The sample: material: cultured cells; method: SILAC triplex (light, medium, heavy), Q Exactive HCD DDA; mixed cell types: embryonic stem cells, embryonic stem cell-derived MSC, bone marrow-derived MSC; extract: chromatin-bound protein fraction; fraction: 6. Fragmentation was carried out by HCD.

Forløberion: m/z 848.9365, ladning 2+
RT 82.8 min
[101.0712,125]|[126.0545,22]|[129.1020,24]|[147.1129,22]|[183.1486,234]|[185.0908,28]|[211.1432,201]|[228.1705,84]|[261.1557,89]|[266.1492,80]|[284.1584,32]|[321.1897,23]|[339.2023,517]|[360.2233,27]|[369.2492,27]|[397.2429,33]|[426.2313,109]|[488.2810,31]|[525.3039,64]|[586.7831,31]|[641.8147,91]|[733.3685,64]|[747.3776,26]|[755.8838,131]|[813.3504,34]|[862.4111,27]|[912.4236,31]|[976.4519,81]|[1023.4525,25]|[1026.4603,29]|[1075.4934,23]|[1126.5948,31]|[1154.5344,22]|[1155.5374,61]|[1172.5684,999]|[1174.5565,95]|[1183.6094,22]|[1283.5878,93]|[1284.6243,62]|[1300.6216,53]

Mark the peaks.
[(147.1129, "y1 +K"), (261.1557, "y2 +N"), (360.2233, "y3 +V"), (488.2810, "y4 +Q"), (733.3685, "y6 +NM"), (862.4111, "y7 +E"), (976.4519, "y8 +N"), (1172.5684, "y10 +PV"), (586.7831, "y10++"), (1300.6216, "y11 +Q"), (755.8838, "y13++ +PL"), (284.1584, "b3 +VSP"), (397.2429, "b4 +L"), (525.3039, "b5 +Q"), (129.1020, "y1-H2O"), (1155.5374, "y10-NH3"), (1283.5878, "y11-NH3"), (641.8147, "y11-H2O++"), (747.3776, "y13-NH3++"), (266.1492, "b3-H2O"), (369.2492, "a4"), (183.1486, "int(PL-CO)"), (185.0908, "int(SP)"), (211.1432, "int(PL)"), (339.2023, "int(PLQ)"), (426.2313, "int(SPLQ)"), (101.0712, "imm Q")]

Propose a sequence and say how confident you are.
VSPLQPVNENMQVNK
Probability: 0.99

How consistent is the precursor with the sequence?
The calculated value is m/z 848.9380, and the resulting error is -1.7 ppm.